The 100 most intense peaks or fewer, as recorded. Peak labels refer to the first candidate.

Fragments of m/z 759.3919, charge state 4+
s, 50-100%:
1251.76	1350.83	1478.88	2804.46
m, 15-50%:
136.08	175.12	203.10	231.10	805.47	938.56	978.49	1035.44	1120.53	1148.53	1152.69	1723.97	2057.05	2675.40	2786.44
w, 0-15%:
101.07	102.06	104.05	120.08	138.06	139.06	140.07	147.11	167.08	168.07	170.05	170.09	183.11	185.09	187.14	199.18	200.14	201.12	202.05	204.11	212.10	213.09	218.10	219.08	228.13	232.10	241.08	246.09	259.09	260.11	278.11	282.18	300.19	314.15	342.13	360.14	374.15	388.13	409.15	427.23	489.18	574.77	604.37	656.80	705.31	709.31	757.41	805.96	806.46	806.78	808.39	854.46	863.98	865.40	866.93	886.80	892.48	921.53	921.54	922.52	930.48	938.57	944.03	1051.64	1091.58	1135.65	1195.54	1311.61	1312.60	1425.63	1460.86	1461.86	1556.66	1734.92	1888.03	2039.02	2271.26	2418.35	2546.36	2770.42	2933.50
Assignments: [(175.12, "y1"), (938.56, "y8"), (1051.64, "y9"), (1152.69, "y10"), (1251.76, "y11"), (1350.83, "y12"), (1478.88, "y13"), (805.47, "y14++"), (1723.97, "y15"), (944.03, "y16++"), (2546.36, "y21"), (2675.40, "y22"), (892.48, "y22+++"), (2804.46, "y23"), (2933.50, "y24"), (231.10, "b2"), (360.14, "b3"), (489.18, "b4"), (1035.44, "b8"), (1148.53, "b9"), (574.77, "b9++"), (1311.61, "b10"), (1425.63, "b11"), (1556.66, "b12"), (921.53, "y8-NH3"), (1460.86, "y13-H2O"), (1461.86, "y13-NH3"), (2786.44, "y23-H2O"), (213.09, "b2-H2O"), (342.13, "b3-H2O"), (203.10, "a2"), (1120.53, "a9"), (183.11, "internal-VT-H2O"), (200.14, "internal-NI-CO"), (201.12, "internal-VT"), (218.10, "internal-NM-CO"), (228.13, "internal-NI"), (241.08, "internal-EE-H2O"), (246.09, "internal-NM"), (259.09, "internal-EE"), (260.11, "internal-MQ"), (278.11, "internal-YN"), (282.18, "internal-VVT-H2O"), (300.19, "internal-VVT"), (374.15, "internal-NMQ"), (388.13, "internal-EEE"), (409.15, "internal-YNM"), (101.07, "imm. Q"), (102.06, "imm. E"), (104.05, "imm. M"), (120.08, "imm. F"), (136.08, "imm. Y"), (204.11, "a2 M+1"), (232.10, "b2 M+1")]
Top hit: TEEEEFRNIYNMQVVTIPTNRPVVR (confidence 99%)
Molecular formula: C132H212N38O42S
Calculated monoisotopic mass: 3033.5342 Da
Error: +1.4 ppm
Backbone bonds with an ion: 15 of 24
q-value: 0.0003
Measured neutral mass: 3033.538 Da

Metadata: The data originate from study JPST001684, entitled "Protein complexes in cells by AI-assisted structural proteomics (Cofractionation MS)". The biological source of the sample is Bacillus subtilis subsp. subtilis str. 168. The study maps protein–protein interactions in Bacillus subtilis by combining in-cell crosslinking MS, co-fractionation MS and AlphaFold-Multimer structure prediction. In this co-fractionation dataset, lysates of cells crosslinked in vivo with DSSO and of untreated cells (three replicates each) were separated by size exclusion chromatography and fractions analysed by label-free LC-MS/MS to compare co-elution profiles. Sample conditions: strain: 168. The digest was prepared with trypsin. The experiment used Q Exactive as its mass spectrometer.